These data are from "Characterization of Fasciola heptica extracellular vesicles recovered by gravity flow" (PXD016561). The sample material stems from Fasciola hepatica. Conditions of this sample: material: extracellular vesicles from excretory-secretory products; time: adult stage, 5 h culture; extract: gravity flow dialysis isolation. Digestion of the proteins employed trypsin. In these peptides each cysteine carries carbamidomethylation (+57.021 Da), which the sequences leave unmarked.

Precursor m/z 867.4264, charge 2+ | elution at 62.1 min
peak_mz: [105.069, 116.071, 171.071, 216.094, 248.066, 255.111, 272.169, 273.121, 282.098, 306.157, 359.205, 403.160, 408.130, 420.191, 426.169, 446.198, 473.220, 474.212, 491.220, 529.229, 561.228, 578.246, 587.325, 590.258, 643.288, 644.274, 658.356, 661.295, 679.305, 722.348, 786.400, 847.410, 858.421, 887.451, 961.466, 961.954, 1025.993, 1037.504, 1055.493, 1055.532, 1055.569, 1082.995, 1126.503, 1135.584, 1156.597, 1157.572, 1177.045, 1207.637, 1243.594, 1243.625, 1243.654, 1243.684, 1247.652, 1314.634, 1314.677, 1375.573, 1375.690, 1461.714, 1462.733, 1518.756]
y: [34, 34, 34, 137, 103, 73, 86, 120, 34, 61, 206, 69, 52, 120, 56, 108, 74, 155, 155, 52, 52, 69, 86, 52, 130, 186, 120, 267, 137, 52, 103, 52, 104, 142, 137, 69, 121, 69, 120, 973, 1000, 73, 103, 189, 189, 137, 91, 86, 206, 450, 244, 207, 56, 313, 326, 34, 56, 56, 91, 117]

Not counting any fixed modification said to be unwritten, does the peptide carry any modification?
Negative.

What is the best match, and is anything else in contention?
NTGFASTPATQALDSPR, 99%

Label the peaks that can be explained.
y2 272.169
y3 359.205
y5 587.325
y6 658.356
y7 786.400
y8 887.451
y10 1055.532
y11 1156.597
y12 1243.625
y13 1314.677
y14 1461.714
y15 1518.756
b2 216.094
b3 273.121
b4 420.191
b5 491.220
b6 578.246
b7 679.305
b9 847.410
b3-H2O 255.111
b4-NH3 403.160
b5-H2O 473.220
b6-NH3 561.228
b7-H2O 661.295
b13-NH3 1243.594
precursor-H2O 2+ 858.421

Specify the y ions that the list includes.
y2, y3, y5, y6, y7, y8, y10, y11, y12, y13, y14 and y15.

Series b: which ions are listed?
b2, b3, b4, b5, b6, b7 and b9.

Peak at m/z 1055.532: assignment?
The peak at m/z 1055.532 is y10: the last 10 residues (PATQALDSPR), charge 1+.

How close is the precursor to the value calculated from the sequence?
Calculated m/z: 867.4263; error: +0.1 ppm.